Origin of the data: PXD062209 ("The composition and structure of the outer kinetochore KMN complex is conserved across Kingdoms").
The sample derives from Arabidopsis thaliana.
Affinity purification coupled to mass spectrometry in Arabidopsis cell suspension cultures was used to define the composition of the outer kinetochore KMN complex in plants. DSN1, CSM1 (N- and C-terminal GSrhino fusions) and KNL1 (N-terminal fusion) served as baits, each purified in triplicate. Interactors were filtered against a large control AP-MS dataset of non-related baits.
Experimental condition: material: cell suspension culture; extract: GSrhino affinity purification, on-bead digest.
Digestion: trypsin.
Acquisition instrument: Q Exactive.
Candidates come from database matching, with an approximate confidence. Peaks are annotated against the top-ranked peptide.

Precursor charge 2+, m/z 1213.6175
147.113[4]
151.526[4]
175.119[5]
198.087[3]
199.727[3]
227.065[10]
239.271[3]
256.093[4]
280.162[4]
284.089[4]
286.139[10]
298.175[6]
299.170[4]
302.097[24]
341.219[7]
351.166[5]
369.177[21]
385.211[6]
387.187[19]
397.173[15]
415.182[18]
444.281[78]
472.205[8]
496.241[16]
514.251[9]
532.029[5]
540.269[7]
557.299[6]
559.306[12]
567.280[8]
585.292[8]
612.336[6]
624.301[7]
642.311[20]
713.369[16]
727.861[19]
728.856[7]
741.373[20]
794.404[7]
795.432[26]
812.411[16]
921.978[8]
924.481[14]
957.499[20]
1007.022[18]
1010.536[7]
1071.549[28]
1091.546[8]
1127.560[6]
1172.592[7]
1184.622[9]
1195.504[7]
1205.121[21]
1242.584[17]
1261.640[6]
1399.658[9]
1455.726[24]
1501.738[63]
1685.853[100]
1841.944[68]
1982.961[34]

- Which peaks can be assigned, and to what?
  147.113 → y1 +K
444.281 → y4 +PSL
559.306 → y5 +D
795.432 → y7 +HV
924.481 → y8 +E
1071.549 → y9 +F
1184.622 → y10 +I
1501.738 → y13 +ADM
1685.853 → y15 +AL
1841.944 → y17 +GV
302.097 → b3 +EDG
415.182 → b4 +I
514.251 → b5 +V
585.292 → b6 +A
642.311 → b7 +G
741.373 → b8 +V
812.411 → b9 +A
1242.584 → b13
1982.961 → b19
227.065 → b2-H2O
284.089 → b3-H2O
397.173 → b4-H2O
496.241 → b5-H2O
567.280 → b6-H2O
624.301 → b7-H2O
794.404 → b9-H2O
387.187 → a4
1205.121 → precursor-NH3^2
286.139 → internal DGI
298.175 → internal PSL
299.170 → internal AGVA
341.219 → internal GIVA
385.211 → internal DGIV

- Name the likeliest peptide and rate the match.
  EDGIVAGVALADMIFEHVDPSLK
Match probability: 0.99